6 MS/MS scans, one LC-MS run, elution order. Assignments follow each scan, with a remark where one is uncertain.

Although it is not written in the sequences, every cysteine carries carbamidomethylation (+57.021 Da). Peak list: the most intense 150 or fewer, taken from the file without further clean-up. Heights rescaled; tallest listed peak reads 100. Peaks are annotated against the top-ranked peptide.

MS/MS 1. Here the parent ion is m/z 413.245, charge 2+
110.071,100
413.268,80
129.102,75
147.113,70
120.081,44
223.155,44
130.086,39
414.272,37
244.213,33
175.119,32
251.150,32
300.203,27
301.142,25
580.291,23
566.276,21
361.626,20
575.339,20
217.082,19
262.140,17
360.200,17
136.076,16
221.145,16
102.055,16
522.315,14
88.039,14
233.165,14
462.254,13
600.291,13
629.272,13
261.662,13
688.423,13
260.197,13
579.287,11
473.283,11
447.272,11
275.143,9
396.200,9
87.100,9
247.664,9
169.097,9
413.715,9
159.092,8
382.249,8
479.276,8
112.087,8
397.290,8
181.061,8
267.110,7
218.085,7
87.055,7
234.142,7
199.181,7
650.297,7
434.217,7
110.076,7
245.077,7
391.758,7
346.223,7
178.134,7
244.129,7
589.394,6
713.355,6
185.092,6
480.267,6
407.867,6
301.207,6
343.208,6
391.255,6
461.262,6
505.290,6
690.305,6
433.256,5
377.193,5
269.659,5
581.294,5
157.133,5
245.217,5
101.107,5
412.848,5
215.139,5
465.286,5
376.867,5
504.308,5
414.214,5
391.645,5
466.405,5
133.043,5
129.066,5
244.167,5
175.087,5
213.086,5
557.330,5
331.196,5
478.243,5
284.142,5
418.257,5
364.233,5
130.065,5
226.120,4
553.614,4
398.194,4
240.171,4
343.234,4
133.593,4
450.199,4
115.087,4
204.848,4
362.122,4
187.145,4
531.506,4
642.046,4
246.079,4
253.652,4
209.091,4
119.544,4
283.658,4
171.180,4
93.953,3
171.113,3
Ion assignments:
110.07 → immonium H
129.10 → y1-H2O
147.11 → y1
223.16 → a2
130.09 → y1-NH3
251.15 → b2
575.34 → y5
262.14 → y2
88.04 → immonium D
462.25 → y4
688.42 → y6
447.27 → b4-H2O
346.22 → b3-H2O
244.13 → y2-H2O
101.11 → immonium K
465.29 → b4
557.33 → y5-H2O
364.23 → b3
Sequences that fit:
1. HIITVDK, 99%
Chemical formula: C37H64N10O11
Monoisotopic mass: 824.4756 Da

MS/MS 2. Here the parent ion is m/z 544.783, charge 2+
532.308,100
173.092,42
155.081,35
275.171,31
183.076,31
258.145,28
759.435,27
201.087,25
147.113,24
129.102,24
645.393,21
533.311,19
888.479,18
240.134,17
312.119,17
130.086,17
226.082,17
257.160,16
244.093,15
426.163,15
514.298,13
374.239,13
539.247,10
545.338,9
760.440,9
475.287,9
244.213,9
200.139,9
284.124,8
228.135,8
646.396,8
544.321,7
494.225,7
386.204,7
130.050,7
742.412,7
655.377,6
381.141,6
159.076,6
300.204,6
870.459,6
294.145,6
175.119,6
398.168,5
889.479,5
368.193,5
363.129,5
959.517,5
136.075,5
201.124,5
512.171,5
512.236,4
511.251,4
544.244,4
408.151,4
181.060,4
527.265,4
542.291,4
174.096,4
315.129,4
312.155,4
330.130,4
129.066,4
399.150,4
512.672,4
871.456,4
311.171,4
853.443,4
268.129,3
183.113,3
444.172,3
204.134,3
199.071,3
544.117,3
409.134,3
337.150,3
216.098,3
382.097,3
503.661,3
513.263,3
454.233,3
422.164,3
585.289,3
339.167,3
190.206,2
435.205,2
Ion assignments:
532.31 → y5
173.09 → a2
275.17 → y2
183.08 → b2-H2O
258.15 → y2-NH3
759.44 → y7
201.09 → b2
147.11 → y1
129.10 → y1-H2O
645.39 → y6
533.31 → y5 isotope
888.48 → y8
312.12 → b3-H2O
130.09 → y1-NH3
226.08 → internal-EN-H2O
257.16 → y2-H2O
244.09 → internal-EN
426.16 → b4-H2O
514.30 → y5-H2O
374.24 → y3
539.25 → b5-H2O
760.44 → y7 isotope
475.29 → y4
200.14 → internal-NI-CO
228.14 → internal-NI
646.40 → y6 isotope
386.20 → internal-NIGT
742.41 → y7-NH3
159.08 → internal-GT
870.46 → y8-H2O
889.48 → y8 isotope
959.52 → y9
201.12 → internal-TV
174.10 → a2 isotope
315.13 → internal-AEN
330.13 → b3
871.46 → y8-H2O isotope
183.11 → internal-TV-H2O
444.17 → b4
216.10 → internal-EN-CO
Sequences that fit:
1. EAENIGTVQK, 99%
Chemical formula: C45H77N13O18
Monoisotopic mass: 1087.5510 Da

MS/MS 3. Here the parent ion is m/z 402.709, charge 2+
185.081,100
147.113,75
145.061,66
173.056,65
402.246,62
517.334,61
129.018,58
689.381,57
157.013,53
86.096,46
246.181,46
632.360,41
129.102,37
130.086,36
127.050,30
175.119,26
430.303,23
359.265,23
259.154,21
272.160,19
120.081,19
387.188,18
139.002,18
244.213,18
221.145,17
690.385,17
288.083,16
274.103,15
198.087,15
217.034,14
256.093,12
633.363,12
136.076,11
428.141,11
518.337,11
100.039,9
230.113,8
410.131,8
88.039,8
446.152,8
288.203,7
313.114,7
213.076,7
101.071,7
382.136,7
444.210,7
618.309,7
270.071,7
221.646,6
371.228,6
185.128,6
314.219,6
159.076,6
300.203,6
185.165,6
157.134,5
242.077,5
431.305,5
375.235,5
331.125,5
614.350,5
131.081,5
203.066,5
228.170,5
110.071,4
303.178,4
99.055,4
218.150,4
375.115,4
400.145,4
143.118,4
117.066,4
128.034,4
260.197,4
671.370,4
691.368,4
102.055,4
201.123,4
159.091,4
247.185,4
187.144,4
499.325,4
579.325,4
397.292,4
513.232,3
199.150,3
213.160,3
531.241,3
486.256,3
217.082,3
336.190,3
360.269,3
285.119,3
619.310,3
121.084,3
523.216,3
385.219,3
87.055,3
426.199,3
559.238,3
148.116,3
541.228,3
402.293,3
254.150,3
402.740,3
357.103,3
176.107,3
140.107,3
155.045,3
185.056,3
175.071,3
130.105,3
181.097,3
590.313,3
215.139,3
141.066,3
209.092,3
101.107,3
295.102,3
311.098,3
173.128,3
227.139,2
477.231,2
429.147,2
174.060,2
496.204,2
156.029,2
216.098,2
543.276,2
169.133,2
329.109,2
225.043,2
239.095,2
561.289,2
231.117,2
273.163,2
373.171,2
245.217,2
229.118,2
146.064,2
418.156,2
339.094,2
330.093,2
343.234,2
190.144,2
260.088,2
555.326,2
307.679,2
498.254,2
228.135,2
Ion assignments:
147.11 → y1
145.06 → a2
173.06 → b2
517.33 → y4
86.10 → immonium L/I
632.36 → y5
129.10 → y1-H2O
130.09 → y1-NH3
288.08 → b3
633.36 → y5 isotope
518.34 → y4 isotope
88.04 → immonium D
270.07 → b3-H2O
371.23 → internal-EKL
614.35 → y5-H2O
260.20 → y2
102.06 → immonium E
499.33 → y4-H2O
486.26 → internal-DEKL
148.12 → y1 isotope
155.05 → b2-H2O
130.11 → y1-H2O isotope
101.11 → immonium K
174.06 → b2 isotope
373.17 → internal-DEK
146.06 → a2 isotope
260.09 → a3
307.68 → y5-H2O++
Sequences that fit:
1. GDDEKLK, 70%

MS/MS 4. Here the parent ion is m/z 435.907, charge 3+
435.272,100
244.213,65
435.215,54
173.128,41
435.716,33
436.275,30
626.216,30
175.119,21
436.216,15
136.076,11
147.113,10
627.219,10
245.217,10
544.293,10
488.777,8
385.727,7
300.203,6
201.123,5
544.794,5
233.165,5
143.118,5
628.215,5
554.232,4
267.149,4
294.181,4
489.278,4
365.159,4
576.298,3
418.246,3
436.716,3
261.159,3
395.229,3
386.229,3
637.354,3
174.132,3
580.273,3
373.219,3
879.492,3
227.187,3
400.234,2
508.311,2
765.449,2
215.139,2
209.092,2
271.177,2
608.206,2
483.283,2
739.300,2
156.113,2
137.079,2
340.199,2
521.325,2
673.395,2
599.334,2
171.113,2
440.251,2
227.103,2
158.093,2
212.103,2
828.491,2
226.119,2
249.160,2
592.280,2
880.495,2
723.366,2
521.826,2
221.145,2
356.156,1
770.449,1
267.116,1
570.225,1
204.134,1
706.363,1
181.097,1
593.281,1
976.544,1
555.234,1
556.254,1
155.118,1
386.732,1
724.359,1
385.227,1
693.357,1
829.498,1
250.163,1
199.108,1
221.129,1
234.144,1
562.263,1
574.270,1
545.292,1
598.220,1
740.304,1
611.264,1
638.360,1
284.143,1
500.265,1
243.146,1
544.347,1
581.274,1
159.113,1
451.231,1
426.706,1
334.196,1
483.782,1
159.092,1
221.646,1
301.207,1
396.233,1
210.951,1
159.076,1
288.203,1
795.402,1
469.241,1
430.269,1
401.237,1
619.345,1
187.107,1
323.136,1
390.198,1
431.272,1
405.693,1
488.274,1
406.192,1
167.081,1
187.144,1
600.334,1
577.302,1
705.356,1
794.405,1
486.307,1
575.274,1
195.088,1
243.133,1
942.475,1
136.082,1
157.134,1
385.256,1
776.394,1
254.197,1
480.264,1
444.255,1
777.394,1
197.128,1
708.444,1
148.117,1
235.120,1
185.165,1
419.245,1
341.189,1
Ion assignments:
173.13 → a2
147.11 → y1
544.29 → y9-H2O++
488.78 → y8++
201.12 → b2
544.79 → y9-H2O++ isotope
294.18 → y2
489.28 → y8++ isotope
395.23 → y3
637.35 → y5
174.13 → a2 isotope
879.49 → y7
508.31 → y4
765.45 → y6
340.20 → internal-PNK
440.25 → y7++
880.50 → y7 isotope
976.54 → y8
545.29 → y9-H2O++ 2nd isotope
638.36 → y5 isotope
396.23 → y3 isotope
469.24 → internal-EPNK
619.35 → y5-H2O
480.26 → y8-NH3++
148.12 → y1 isotope
Sequences that fit:
1. SIEPNKEITFK, 99%
Chemical formula: C59H96N14O19
Monoisotopic mass: 1304.6976 Da

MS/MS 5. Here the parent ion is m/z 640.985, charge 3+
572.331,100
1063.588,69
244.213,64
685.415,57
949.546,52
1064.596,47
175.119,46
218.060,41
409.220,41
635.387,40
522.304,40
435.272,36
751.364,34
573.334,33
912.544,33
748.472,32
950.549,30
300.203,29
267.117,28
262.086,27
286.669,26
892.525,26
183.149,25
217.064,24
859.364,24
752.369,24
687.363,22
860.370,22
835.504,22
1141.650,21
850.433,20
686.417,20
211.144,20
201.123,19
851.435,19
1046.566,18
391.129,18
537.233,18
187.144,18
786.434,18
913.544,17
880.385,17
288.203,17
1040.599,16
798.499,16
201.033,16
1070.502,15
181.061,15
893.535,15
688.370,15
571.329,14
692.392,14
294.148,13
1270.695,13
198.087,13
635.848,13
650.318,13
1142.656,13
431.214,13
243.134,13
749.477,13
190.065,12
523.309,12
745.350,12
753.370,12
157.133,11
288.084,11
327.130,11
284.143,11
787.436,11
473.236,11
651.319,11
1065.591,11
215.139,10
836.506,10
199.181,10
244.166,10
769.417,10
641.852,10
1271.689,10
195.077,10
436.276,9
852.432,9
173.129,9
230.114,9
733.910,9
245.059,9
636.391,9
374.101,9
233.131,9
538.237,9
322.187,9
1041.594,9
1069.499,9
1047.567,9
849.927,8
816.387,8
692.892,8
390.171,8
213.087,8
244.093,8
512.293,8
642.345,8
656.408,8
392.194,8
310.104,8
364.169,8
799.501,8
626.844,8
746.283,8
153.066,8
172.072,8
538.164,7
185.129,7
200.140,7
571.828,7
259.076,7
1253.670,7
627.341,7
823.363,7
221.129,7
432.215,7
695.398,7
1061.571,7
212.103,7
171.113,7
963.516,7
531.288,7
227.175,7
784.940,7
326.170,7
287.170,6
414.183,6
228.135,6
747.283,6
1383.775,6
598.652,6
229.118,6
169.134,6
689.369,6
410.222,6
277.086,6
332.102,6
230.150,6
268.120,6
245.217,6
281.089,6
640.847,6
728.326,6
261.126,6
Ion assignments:
572.33 → y4
685.42 → y5
175.12 → y1
435.27 → y3
573.33 → y4 isotope
912.54 → y7
262.09 → b2
286.67 → y4++
1141.65 → y9
686.42 → y5 isotope
391.13 → b3
913.54 → y7 isotope
288.20 → y2
1040.60 → y8
798.50 → y6
571.33 → y9++
692.39 → y11++
1270.70 → y10
198.09 → b2-CH4SO
635.85 → y10++
1142.66 → y9 isotope
327.13 → b3-CH4SO
1271.69 → y10 isotope
436.28 → y3 isotope
245.06 → b2-NH3
374.10 → b3-NH3
1041.59 → y8 isotope
692.89 → y11++ isotope
390.17 → internal-EM[Oxidation]L
512.29 → y8-NH3++
799.50 → y6 isotope
626.84 → y10-H2O++
538.16 → b4
571.83 → y9++ isotope
1253.67 → y10-NH3
627.34 → y10-H2O++ isotope
287.17 → y4++ isotope
1383.78 → y11
Sequences that fit:
1. M[Oxidation]NEM[Oxidation]LETQNLIHFIR, 99%
Chemical formula: C82H133N23O26S2
Monoisotopic mass: 1919.9234 Da

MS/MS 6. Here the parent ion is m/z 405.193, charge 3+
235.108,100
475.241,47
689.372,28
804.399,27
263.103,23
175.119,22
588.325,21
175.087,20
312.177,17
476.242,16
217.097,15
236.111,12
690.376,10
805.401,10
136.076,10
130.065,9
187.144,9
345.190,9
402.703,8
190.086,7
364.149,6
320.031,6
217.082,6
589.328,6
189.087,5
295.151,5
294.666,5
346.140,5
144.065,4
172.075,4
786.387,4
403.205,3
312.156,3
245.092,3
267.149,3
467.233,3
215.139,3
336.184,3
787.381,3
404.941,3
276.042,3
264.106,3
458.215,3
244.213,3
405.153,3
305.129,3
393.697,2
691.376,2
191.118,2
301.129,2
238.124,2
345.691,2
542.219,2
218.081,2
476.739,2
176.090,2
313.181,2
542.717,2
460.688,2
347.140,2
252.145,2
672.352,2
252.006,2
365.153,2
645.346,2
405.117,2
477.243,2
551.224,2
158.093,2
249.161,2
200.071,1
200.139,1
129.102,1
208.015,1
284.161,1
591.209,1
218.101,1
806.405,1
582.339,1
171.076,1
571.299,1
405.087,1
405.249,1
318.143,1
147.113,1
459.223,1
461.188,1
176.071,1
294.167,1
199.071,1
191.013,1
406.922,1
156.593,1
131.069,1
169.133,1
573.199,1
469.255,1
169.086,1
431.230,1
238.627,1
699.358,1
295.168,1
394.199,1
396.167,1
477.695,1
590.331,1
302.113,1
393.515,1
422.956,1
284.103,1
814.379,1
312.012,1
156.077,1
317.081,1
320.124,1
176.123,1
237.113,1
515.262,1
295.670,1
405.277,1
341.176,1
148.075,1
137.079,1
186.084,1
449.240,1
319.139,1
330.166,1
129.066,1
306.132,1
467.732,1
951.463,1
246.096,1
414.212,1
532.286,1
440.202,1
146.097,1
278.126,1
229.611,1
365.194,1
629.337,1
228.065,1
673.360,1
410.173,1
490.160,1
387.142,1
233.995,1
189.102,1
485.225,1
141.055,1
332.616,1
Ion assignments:
235.11 → a2
475.24 → y3
689.37 → y5
804.40 → y6
263.10 → b2
175.12 → y1
588.33 → y4
312.18 → y2
476.24 → y3 isotope
236.11 → a2 isotope
690.38 → y5 isotope
805.40 → y6 isotope
136.08 → immonium Y
187.14 → internal-TL-CO
345.19 → y5++
402.70 → y6++
364.15 → internal-FDT
217.08 → internal-DT
589.33 → y4 isotope
189.09 → internal-DT-CO
295.15 → y2-NH3
294.67 → y4++
346.14 → internal-FDT-H2O
786.39 → y6-H2O
403.21 → y6++ isotope
312.16 → internal-DTL-H2O
245.09 → b2-H2O
467.23 → y7-H2O++
215.14 → internal-TL
336.18 → y5-H2O++
264.11 → b2 isotope
458.22 → y3-NH3
393.70 → y6-H2O++
691.38 → y5 2nd isotope
301.13 → internal-YH
238.12 → y3++
345.69 → y5++ isotope
313.18 → y2 isotope
672.35 → y5-NH3
365.15 → internal-FDT isotope
477.24 → y3 2nd isotope
158.09 → y1-NH3
806.41 → y6 2nd isotope
571.30 → y4-NH3
294.17 → y2-H2O
199.07 → internal-DT-H2O
156.59 → y2++
238.63 → y3++ isotope
295.17 → y4++ isotope
394.20 → y6-H2O++ isotope
590.33 → y4 2nd isotope
176.12 → y1 isotope
237.11 → a2 2nd isotope
515.26 → internal-TLYH
137.08 → immonium Y isotope
330.17 → internal-DTL
467.73 → y7-H2O++ isotope
951.46 → y7
246.10 → b2-H2O isotope
414.21 → internal-LYH
229.61 → y3-NH3++
673.36 → y5-NH3 isotope
410.17 → b3
Sequences that fit:
1. DFFDTLYHR, 99%
Chemical formula: C57H76N14O16
Monoisotopic mass: 1212.5564 Da

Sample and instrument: The sample originates from Entamoeba histolytica HM-1:IMSS. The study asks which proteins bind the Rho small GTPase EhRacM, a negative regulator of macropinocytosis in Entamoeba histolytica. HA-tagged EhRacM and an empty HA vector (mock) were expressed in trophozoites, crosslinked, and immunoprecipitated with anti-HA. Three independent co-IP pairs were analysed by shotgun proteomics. Sample conditions: strain: HM-1:IMSS; material: trophozoites; genotype: HA-EhRacM overexpression; treatment: DSP crosslinking; medium: BIS medium; extract: anti-HA co-immunoprecipitation eluate. Protease used: trypsin. Source instrument: Orbitrap Fusion Lumos.